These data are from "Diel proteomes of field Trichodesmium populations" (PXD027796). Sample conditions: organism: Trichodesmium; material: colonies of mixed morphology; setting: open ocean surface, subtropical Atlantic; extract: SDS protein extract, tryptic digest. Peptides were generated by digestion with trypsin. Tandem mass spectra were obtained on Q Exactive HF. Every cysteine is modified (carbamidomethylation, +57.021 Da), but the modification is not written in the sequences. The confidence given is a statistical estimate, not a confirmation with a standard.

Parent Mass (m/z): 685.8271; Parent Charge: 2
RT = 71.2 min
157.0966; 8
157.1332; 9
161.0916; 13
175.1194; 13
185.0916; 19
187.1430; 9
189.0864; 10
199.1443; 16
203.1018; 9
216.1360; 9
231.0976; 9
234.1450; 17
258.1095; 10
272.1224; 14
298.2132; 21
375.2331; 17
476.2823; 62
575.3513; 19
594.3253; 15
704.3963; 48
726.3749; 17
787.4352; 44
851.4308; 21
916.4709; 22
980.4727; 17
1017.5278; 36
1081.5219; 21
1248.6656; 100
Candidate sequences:
- TSTTEM(+15.99)EVTSIR (prob. 99%)
Formula: C54H95N15O24S
Calculated mass: 1369.6395 Da
Mass error: +0.1 ppm
Intensity explained: 63%
Cleavages seen: 9 of 11
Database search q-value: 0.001
Observed mass: 1369.640 Da
Residues the ladder does not order: T1-S2, S10-I11
Explained peaks:
mz,ion
161.0916,a2
175.1194,y1
185.0916,internal-TT-18
189.0864,b2
203.1018,internal-TT
231.0976,internal-TE
272.1224,b3-18
375.2331,y3
476.2823,y4
575.3513,y5
704.3963,y6
787.4352,y7-64
851.4308,y7
916.4709,y8-64
980.4727,y8
1017.5278,y9-64
1081.5219,y9